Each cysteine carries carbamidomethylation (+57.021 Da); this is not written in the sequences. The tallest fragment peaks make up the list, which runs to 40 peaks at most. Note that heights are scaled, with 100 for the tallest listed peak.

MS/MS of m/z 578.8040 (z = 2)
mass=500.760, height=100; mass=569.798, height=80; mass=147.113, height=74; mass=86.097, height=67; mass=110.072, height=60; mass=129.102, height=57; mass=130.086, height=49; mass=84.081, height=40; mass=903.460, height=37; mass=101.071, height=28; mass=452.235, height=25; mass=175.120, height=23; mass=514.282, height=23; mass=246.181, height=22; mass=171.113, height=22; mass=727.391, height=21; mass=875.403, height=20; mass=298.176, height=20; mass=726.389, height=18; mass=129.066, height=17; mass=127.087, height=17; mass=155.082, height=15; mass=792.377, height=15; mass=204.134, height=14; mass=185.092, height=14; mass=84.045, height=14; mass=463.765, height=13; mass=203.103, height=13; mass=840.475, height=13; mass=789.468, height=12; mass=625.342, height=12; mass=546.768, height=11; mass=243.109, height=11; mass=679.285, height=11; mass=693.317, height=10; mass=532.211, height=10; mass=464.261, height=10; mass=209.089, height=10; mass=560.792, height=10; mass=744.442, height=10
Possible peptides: {"VGPPIASCEVK": "strong"}
Formula: C50H85N13O16S
Calculated monoisotopic mass: 1155.5958 Da
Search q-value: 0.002
Precursor neutral mass: 1155.593 Da
Explained peaks:
mass=500.760, height=100 y9++; mass=569.798, height=80 p-H2O++; mass=147.113, height=74 y1; mass=86.097, height=67 immonium L/I; mass=110.072, height=60 ?; mass=129.102, height=57 a2; mass=130.086, height=49 y1-NH3; mass=84.081, height=40 immonium K-NH3; mass=903.460, height=37 y8; mass=101.071, height=28 ?; mass=452.235, height=25 y8++; mass=175.120, height=23 ?; mass=514.282, height=23 ?; mass=246.181, height=22 y2; mass=171.113, height=22 ?; mass=727.391, height=21 ?; mass=875.403, height=20 ?; mass=298.176, height=20 ?; mass=726.389, height=18 ?; mass=129.066, height=17 ?; mass=127.087, height=17 GP-CO internal; mass=155.082, height=15 GP internal; mass=792.377, height=15 ?; mass=204.134, height=14 ?; mass=185.092, height=14 ?; mass=84.045, height=14 immonium E-H2O; mass=463.765, height=13 ?; mass=203.103, height=13 ?; mass=840.475, height=13 ?; mass=789.468, height=12 ?; mass=625.342, height=12 ?; mass=546.768, height=11 ?; mass=243.109, height=11 ?; mass=679.285, height=11 ?; mass=693.317, height=10 y6; mass=532.211, height=10 ?; mass=464.261, height=10 ?; mass=209.089, height=10 ?; mass=560.792, height=10 ?; mass=744.442, height=10 ?

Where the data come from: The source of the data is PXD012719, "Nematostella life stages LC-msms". The sample comes from Nematostella vectensis. Enzyme: trypsin. Acquired on Q Exactive with HCD.